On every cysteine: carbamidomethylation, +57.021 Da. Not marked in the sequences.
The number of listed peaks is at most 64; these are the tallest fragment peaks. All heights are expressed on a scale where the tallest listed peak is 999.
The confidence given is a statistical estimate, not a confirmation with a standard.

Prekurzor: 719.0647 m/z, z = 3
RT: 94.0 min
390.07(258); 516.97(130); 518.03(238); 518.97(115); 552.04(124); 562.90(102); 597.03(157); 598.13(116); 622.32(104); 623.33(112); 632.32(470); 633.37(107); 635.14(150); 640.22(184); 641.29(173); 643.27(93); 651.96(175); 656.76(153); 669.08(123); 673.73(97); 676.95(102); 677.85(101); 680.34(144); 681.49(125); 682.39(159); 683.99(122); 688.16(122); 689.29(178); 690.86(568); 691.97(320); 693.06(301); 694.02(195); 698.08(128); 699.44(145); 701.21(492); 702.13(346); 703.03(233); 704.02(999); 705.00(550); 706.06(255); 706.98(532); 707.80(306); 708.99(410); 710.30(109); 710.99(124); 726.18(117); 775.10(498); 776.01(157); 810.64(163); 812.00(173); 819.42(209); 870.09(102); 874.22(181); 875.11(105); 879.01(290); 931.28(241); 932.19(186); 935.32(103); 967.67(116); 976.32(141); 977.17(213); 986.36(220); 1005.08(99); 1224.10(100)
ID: LATLGAIAVEALTGVAWQDAGK
Certainty: very strong, 99%
Mods: none
Elemental formula: C97H159N25O30
Calculated mass: 2154.1685 Da
Explained intensity: 41%
Observed mass: 2154.172 Da
Stretches of unproven order: L1-A2, G5-I7, A8-T13, D19-A20
Fragment matches: y4 390.07; y5 518.03; b14-18^2 632.32; b7 640.22; b15^2 690.86; y6 704.02; y6+i 705.00; b16^2 726.18; y7 775.10; y7+i 776.01; b17^2 819.42; y8 874.22; y8+i 875.11; y18^2 879.01; y9 931.28; y19^2 935.32; b20^2 976.32; y20^2 986.36; b21^2 1005.08

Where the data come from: The digestion used trypsin. Fragmentation | CID. MS2 resolution: low (0.5 m/z tolerance).